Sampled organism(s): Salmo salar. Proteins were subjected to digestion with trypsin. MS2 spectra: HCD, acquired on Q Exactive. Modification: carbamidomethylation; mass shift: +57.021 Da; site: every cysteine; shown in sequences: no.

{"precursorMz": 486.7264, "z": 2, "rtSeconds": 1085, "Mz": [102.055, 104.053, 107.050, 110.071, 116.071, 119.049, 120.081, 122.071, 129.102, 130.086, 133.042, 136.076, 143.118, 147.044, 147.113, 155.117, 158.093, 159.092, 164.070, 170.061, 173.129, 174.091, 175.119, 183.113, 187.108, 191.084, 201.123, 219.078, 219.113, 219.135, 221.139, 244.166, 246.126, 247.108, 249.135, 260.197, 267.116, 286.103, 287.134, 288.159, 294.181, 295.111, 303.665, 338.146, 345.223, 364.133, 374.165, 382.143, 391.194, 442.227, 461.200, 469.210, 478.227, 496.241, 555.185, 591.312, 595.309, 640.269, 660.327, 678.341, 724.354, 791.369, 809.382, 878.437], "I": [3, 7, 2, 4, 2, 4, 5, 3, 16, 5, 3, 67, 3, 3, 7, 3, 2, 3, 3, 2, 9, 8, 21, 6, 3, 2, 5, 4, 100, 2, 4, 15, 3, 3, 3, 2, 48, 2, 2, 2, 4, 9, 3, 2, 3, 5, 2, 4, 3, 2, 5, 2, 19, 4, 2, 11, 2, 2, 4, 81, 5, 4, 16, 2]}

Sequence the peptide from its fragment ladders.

At charge 2+, a precursor m/z of 486.7264 gives a neutral mass of 971.438 Da.

For the y series, read from the C-terminus and start from water plus a proton (19.018):
y1 175.119: +156.101 = R
y3 391.194: +216.075 = a gap that could be D + T, or E + S
y4 478.227: +87.033 = S
y5 591.312: +113.085 = L/I
y6 678.341: +87.029 = S
y7 809.382: +131.041 = M
Last y -> MH+ (whole peptide): 163.06 = Y

With a proton (1.007) as the starting point, the b ladder from the N-terminus reads:
b2 295.111: +294.104 = a gap that could be F + M(+15.99), or M + Y
b3 382.143: +87.032 = S

Reading, N- to C-terminus: YMSLS<gap 216.075>R (unresolved stretches are given as masses). L is written for L/I.

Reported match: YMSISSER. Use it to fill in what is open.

The gap of 216.075 is SE, calculated 216.075.
Its calculated mass is 971.438 Da, and the precursor gives 971.438.

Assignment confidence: very high
Peak assignments:
imm(E) 102.055
imm(M) 104.053
imm(Y) 136.076
y1-NH3 158.093
internal SI-CO 173.129
y1 175.119
internal SI-H2O 183.113
internal MS-CO 191.084
internal SI 201.123
internal MS 219.078
a2 267.116
y2-NH3 287.134
b2 295.111
b3-H2O 364.133
y3-NH3 374.165
b3 382.143
y3 391.194
y4-NH3 461.200
y4 478.227
y5 591.312
y6-H2O 660.327
y6 678.341
y7-H2O 791.369
y7 809.382